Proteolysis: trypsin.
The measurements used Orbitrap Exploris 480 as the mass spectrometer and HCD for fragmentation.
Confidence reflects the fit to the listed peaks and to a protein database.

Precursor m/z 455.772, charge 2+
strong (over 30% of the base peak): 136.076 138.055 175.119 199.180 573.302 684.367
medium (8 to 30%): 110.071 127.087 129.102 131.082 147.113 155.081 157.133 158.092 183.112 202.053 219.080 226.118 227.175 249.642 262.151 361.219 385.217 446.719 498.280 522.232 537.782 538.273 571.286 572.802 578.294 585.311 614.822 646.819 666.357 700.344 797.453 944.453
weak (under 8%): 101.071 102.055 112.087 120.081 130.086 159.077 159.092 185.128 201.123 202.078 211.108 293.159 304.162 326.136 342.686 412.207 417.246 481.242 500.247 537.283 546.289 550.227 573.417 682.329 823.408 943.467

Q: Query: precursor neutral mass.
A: With 1.00728 as the proton mass, (m/z − 1.00728) × 2 = 909.529 Da.

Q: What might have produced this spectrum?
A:
1. ILLADHTK | 0.99

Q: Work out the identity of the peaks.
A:
147.11 → y1 +K
385.22 → y3 +HT
500.25 → y4 +D
571.29 → y5 +A
684.37 → y6 +L
342.69 → y6^2
797.45 → y7 +L
227.18 → b2 +IL
129.10 → y1-H2O
130.09 → y1-NH3
666.36 → y6-H2O
199.18 → a2
110.07 → H immonium

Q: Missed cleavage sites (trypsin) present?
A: No site was missed.

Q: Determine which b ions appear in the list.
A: b2.